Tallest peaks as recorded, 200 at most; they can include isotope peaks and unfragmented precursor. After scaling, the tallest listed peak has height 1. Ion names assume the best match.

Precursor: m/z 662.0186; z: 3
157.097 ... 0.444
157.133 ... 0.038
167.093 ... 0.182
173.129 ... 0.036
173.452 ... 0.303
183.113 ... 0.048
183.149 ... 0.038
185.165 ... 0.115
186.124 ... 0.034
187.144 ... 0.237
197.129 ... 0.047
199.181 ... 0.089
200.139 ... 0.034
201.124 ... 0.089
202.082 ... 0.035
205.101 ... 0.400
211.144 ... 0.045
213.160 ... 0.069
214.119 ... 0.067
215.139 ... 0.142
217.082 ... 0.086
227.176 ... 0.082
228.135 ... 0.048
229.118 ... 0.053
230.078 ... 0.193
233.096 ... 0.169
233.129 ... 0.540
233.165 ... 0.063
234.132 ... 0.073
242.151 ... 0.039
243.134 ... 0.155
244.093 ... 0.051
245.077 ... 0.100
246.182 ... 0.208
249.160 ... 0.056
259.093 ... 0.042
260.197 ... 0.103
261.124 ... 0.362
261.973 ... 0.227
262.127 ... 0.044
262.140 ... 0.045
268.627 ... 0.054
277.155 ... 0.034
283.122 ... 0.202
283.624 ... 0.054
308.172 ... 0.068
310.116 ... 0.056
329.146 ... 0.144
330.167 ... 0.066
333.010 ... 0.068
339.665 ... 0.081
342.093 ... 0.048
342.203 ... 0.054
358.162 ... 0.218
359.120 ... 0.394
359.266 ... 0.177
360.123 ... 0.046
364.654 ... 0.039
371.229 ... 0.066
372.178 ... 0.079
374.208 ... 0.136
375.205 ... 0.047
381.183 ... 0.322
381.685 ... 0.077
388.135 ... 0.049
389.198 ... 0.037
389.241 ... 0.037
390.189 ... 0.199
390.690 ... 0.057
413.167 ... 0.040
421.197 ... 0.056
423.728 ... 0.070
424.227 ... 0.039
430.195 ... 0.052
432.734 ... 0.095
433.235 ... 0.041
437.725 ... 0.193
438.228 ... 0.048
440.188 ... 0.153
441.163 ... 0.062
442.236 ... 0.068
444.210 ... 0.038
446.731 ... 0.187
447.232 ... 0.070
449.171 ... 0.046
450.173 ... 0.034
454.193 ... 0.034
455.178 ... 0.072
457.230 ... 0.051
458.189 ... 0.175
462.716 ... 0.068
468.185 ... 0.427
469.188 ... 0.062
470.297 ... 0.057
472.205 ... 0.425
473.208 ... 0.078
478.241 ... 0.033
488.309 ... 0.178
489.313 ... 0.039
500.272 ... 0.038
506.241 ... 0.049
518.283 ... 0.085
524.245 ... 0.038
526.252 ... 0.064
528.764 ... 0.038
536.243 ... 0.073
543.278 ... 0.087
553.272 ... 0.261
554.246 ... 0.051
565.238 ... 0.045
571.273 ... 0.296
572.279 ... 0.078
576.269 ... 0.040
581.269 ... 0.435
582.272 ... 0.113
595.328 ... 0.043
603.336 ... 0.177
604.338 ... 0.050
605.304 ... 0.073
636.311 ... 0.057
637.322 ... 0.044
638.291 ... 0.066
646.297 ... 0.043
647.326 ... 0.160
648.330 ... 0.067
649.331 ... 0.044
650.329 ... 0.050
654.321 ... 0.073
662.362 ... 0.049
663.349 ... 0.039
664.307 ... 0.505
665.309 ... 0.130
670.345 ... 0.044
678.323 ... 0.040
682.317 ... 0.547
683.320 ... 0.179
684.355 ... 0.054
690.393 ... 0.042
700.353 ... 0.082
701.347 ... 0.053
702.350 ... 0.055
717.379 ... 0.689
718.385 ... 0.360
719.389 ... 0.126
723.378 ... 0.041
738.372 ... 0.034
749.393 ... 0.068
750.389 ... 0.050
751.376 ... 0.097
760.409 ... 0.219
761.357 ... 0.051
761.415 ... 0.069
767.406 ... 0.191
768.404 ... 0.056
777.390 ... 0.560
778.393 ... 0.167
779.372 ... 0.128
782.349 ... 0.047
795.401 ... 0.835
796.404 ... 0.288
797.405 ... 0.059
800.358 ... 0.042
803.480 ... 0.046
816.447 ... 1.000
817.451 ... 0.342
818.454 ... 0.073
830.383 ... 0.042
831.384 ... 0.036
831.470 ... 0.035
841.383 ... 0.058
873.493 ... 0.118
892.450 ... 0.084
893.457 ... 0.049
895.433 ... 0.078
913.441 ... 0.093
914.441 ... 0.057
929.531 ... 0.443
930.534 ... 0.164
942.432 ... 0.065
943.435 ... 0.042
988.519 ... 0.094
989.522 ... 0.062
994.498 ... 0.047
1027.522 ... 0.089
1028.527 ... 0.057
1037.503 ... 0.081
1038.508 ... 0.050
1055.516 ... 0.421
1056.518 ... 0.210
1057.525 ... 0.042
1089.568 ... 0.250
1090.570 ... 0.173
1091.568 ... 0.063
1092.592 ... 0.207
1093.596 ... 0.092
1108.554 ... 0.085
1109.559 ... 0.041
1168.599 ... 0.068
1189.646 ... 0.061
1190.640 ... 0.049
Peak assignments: [(246.182, "y2"), (359.266, "y3"), (488.309, "y4"), (603.336, "y5"), (717.379, "y6"), (816.447, "y7"), (929.531, "y8"), (1092.592, "y9"), (1189.646, "y10"), (595.328, "y10^2+"), (468.185, "b4"), (581.269, "b5"), (682.317, "b6"), (795.401, "b7"), (892.450, "b8"), (446.731, "b8^2+"), (1055.516, "b9"), (1168.599, "b10"), (470.297, "y4-18"), (700.353, "y6-17"), (664.307, "b6-18"), (777.390, "b7-18"), (389.198, "b7-18^2+"), (437.725, "b8-18^2+"), (1037.503, "b9-18"), (440.188, "a4"), (553.272, "a5"), (654.321, "a6"), (767.406, "a7"), (1027.522, "a9"), (183.149, "int(LP-28)"), (185.165, "int(IV-28)"), (186.124, "int(VN-28)"), (187.144, "int(IT-28)"), (197.129, "int(IT-18)"), (202.082, "int(ND-28)"), (211.144, "int(LP)"), (213.160, "int(IV)"), (214.119, "int(VN)"), (215.139, "int(IT)"), (217.082, "int(TD)"), (230.078, "int(ND)"), (233.129, "int(PY-28)"), (243.134, "int(EL)"), (245.077, "int(DE)"), (249.160, "int(YI-28)"), (261.124, "int(PY)"), (277.155, "int(YI)"), (308.172, "int(H(cam)I)"), (310.116, "int(DH(cam))"), (329.146, "int(VND)"), (342.203, "int(ELV)"), (358.162, "int(DEL)"), (359.120, "int(NDE)"), (374.208, "int(LPY)"), (457.230, "int(DELV)"), (458.189, "int(VNDE)"), (472.205, "int(NDEL)"), (524.245, "int(TDH(cam)I)"), (702.350, "int(PYIVND)"), (234.132, "int(PY-28) M+1"), (262.127, "int(PY) M+1"), (360.123, "int(NDE) M+1"), (438.228, "b8-18^2+ M+1"), (447.232, "b8^2+ M+1"), (469.188, "b4 M+1"), (473.208, "int(NDEL) M+1"), (489.313, "y4 M+1"), (582.272, "b5 M+1"), (604.338, "y5 M+1"), (665.309, "b6-18 M+1"), (683.320, "b6 M+1"), (718.385, "y6 M+1"), (719.389, "y6 M+2"), (768.404, "a7 M+1"), (778.393, "b7-18 M+1"), (796.404, "b7 M+1"), (797.405, "b7 M+2"), (817.451, "y7 M+1"), (818.454, "y7 M+2"), (893.457, "b8 M+1"), (930.534, "y8 M+1"), (1028.527, "a9 M+1"), (1038.508, "b9-18 M+1"), (1056.518, "b9 M+1"), (1057.525, "b9 M+2"), (1093.596, "y9 M+1"), (1190.640, "y10 M+1")]
Candidate peptides: {"GTDH(cam)ITLPYIVNDELVK": "60%", "(cam)-GTDHITLPYIVNDELVK": "10%"}
Too few site-determining ions to place the modification firmly.
Observed mass: 1983.034 Da

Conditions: The sample comes from Fusobacterium nucleatum subsp. nucleatum ATCC 23726. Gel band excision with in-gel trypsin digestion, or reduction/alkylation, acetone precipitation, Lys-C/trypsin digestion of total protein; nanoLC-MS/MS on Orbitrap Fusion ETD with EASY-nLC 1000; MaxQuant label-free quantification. Sample details: strain: ATCC 23726; material: cells; genome: NZ_CP028109.1. The enzyme used for digestion was trypsin. Tandem mass spectra were obtained on Orbitrap Fusion by means of HCD fragmentation.